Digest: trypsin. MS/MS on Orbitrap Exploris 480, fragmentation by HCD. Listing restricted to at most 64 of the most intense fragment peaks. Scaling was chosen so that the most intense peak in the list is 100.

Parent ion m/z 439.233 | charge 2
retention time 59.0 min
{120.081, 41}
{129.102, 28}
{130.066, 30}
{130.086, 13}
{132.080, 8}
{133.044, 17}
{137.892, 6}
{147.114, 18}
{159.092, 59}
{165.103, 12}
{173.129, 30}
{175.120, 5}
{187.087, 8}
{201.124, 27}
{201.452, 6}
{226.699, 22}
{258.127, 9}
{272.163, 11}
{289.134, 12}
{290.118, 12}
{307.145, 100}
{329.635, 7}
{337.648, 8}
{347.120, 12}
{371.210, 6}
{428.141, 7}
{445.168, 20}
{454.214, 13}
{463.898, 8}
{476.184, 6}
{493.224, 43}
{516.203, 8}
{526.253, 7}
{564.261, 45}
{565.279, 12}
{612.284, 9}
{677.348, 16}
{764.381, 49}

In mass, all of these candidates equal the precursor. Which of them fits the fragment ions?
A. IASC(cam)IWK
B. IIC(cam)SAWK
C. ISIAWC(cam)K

Option: C; peptide: ISIAWC(cam)K.

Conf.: 99%
Fragment matches:
147.11	y1
307.15	y2
493.22	y3
564.26	y4
677.35	y5
764.38	y6
201.12	b2
129.10	y1-H2O
130.09	y1-NH3
289.13	y2-H2O
290.12	y2-NH3
173.13	a2
258.13	int AW
272.16	int SIA
347.12	int WC(cam)
371.21	int IAW
133.04	immonium C(cam)
159.09	immonium W
Looks chimeric with: C(cam)FHAWSAFC(cam)K, 3+, precursor 438.52. Ions: b3 445.17, y3 454.21, b4 516.20, y5 612.28